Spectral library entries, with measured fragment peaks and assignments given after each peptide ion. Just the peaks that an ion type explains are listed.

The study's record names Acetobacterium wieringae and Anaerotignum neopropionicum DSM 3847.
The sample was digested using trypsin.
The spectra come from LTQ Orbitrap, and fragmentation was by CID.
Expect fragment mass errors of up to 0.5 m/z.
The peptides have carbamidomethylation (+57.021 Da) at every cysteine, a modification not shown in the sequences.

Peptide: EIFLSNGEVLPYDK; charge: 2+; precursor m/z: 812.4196
503.24 (46) [b4] 504.23 (70) [y4-H2O] 522.31 (771) [y4] 635.45 (254) [y5] 691.36 (104) [y12 2+] 971.40 (98) [b9-H2O] 972.21 (73) [b9-H2O M+1] 989.20 (250) [b9] 1084.64 (89) [b10-H2O] 1102.48 (999) [b10]
1103.32 (140) [b10 M+1] 1121.44 (122) [y10]
Probability: 99%

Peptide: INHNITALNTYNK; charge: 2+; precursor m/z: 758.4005
261.22 (39) [y2] 347.28 (129) [b3-H2O or b6 2+] 365.20 (87) [b3] 424.26 (35) [y3] 462.21 (67) [b4-NH3] 479.13 (117) [b4] 525.33 (74) [y4] 575.39 (99) [b5-NH3] 592.43 (230) [b5] 639.32 (178) [y5]
645.05 (999) [y11 2+] 675.40 (53) [b6-H2O] 676.23 (80) [b6-NH3] 693.46 (126) [b6] 702.03 (175) [y12 2+] 734.23 (32) [y6-H2O] 746.32 (46) [b7-H2O] 749.29 (218) [p-H2O 2+] 823.36 (172) [y7] 860.47 (60) [b8-NH3]
877.35 (140) [b8] 924.36 (631) [y8] 925.51 (75) [y8 M+1] 974.51 (28) [b9-NH3] 991.51 (61) [b9] 1037.52 (302) [y9] 1038.69 (32) [y9 M+1] 1092.57 (38) [b10] 1151.41 (449) [y10] 1152.46 (61) [y10 M+1]
1237.47 (29) [b11-H2O] 1288.64 (85) [y11]
Probability: 99%

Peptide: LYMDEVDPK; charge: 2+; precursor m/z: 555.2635
226.16 (29) [y2-H2O] 244.13 (277) [y2] 249.07 (166) [a2] 277.06 (230) [b2] 359.33 (83) [y3] 458.45 (26) [y4] 523.06 (34) [b4] 652.06 (28) [b5] 702.37 (213) [y6] 733.29 (15) [b6-H2O]
751.29 (99) [b6] 815.33 (12) [y7-H2O] 833.36 (999) [y7] 834.33 (19) [y7 M+1] 848.19 (24) [b7-H2O] 866.22 (517) [b7] 996.32 (53) [y8]
Probability: 99%

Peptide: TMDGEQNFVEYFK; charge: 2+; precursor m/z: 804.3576
233.09 (155) [b2] 276.36 (228) [y2-H2O] 294.20 (157) [y2] 457.57 (304) [y3] 516.29 (199) [b5-H2O] 586.55 (999) [y4] 662.24 (148) [b6] 685.55 (284) [y5] 688.47 (271) [y11 2+] 795.62 (872) [p-H2O 2+]
946.48 (227) [y7] 1004.51 (522) [b9-H2O] 1005.48 (172) [b9-H2O M+1] 1022.36 (487) [b9] 1134.63 (673) [b10-NH3] 1135.44 (172) [b10-NH3 M+1]
Probability: 99%

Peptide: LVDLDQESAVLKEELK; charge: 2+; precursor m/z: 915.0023
260.28 (98) [y2] 328.03 (93) [b3] 413.29 (142) [a4] 518.43 (289) [y4] 556.28 (140) [b5] 628.35 (260) [y5-H2O or y11-H2O 2+] 637.32 (74) [y11 2+] 646.32 (337) [y5] 741.61 (78) [y6-H2O] 751.65 (999) [y13 2+]
759.55 (643) [y6] 809.03 (791) [y14 2+] 813.16 (103) [b7] 858.50 (367) [y7] 859.67 (96) [y7 M+1] 971.40 (245) [b9] 1016.59 (787) [y9] 1017.55 (155) [y9 M+1] 1052.64 (89) [b10-H2O] 1070.40 (207) [b10]
1145.38 (324) [y10] 1146.30 (204) [y10 M+1] 1256.63 (236) [y11-NH3] 1257.77 (131) [y11-NH3 M+1] 1273.52 (368) [y11] 1388.54 (107) [y12] 1440.84 (97) [b13] 1682.73 (142) [b15] 1683.88 (75) [b15 M+1]
Probability: 99%